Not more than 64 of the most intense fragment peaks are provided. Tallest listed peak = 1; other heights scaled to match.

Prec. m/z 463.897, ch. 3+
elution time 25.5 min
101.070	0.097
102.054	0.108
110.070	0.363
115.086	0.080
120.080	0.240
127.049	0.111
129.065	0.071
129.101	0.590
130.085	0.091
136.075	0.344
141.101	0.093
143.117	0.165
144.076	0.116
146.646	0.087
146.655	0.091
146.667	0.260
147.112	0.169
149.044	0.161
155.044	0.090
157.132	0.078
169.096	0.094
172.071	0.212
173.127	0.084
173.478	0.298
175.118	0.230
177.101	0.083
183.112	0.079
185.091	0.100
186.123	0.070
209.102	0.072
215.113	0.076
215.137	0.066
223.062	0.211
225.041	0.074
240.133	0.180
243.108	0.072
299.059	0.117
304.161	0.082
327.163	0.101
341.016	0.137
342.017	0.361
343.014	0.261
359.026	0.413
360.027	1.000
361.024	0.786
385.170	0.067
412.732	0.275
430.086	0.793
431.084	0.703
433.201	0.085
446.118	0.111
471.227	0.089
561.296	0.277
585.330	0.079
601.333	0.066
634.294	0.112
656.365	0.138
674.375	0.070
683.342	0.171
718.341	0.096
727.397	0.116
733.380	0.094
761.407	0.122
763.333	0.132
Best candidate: HGFESASIKEER
Match confidence: strong
Modified residues: none
Formula: C59H92N18O21
Monoisotopic mass: 1388.6684 Da
Intensity explained: 14%
Bonds covered: 6 of 11
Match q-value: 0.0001
Protein: Myosin-11-like isoform X1 (ROHU_015601, A0A498NNZ3)
Location: 42-53
Protein's organism: Labeo rohita
Precursor neutral mass: 1388.669 Da
Order not shown by the fragments: H1-A6
Fragment matches: H immonium 110.070; y4 561.296; F immonium 120.080; y1 175.118; y5-18 656.365; y6 761.407; E immonium 102.054; y3 433.201; y2 304.161; y5 674.375

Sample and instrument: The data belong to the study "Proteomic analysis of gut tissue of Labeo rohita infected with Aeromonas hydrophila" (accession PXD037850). Source organism: Labeo rohita. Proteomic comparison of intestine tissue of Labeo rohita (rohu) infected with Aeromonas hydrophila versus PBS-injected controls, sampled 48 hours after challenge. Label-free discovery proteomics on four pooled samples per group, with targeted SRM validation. The sample: material: intestine tissue; treatment: vehicle (PBS injection); time: 48 hours post infection. Digestion: trypsin. Run on Orbitrap Fusion, fragmented with HCD.